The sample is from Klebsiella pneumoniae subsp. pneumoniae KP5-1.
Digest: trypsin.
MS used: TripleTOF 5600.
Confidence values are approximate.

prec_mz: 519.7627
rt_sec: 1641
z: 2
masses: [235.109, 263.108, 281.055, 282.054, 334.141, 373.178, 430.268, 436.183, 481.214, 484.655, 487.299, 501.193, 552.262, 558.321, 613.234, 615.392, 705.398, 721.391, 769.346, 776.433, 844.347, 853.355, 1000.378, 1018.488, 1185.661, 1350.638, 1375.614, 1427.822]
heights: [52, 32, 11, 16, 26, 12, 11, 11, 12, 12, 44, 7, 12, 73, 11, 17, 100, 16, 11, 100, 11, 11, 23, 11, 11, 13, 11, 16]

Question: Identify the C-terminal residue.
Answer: K = lysine.

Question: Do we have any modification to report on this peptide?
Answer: No.

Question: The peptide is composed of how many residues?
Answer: It has 10 residues.

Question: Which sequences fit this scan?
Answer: DFAFAGPSVK
Chance of being right: 99%
Other possibilities: none

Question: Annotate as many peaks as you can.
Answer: 235.109 a2 | 263.108 b2 | 334.141 b3 | 430.268 y4 | 481.214 b4 | 487.299 y5 | 552.262 b5 | 558.321 y6 | 705.398 y7 | 776.433 y8

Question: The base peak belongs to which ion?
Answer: The annotation at m/z 776.433 is y8, which stands for the last 8 residues (AFAGPSVK), charge 1+.